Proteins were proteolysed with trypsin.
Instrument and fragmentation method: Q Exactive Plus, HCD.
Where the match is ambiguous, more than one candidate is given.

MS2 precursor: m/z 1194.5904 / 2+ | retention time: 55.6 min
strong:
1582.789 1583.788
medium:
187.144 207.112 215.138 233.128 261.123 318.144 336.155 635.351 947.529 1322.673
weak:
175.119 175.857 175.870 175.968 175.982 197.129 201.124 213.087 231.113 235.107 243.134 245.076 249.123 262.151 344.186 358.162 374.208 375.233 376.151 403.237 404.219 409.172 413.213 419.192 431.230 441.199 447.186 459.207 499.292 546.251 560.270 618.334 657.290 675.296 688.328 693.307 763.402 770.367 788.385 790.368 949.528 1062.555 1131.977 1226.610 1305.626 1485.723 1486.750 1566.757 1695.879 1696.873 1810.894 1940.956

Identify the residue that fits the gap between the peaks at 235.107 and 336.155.
The gap amounts to 101.048; the matching residue is threonine (T) at residue mass 101.048.

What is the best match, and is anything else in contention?
SFTLEDLPYPYDALQPYLSR
Certainty: 99%

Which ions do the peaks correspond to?
y1: 175.119
y2: 262.151
y3: 375.233
y5: 635.351
y6: 763.402
y8: 947.529
y9: 1062.555
y11: 1322.673
y12: 1485.723
y13: 1582.789
y14: 1695.879
y15: 1810.894
b2: 235.107
b3: 336.155
b6: 693.307
b3-18: 318.144
b4-18: 431.230
b5-18: 560.270
b6-18: 675.296
b7-18: 788.385
a2: 207.112
internal TL-28: 187.144
internal TL-18: 197.129
internal LS: 201.124
internal TL: 215.138
internal FT-18: 231.113
internal PY-28: 233.128
internal LE: 243.134
internal ED: 245.076
internal FT: 249.123
internal PY: 261.123
internal LED: 358.162
internal LPY: 374.208
internal PYD: 376.151
internal PYDA: 447.186
internal TLED: 459.207
internal PYDALQ: 688.328
y13 iso1: 1583.788
y14 iso1: 1696.873

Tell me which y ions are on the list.
y1, y2, y3, y5, y6, y8, y9, y11, y12, y13, y14 and y15.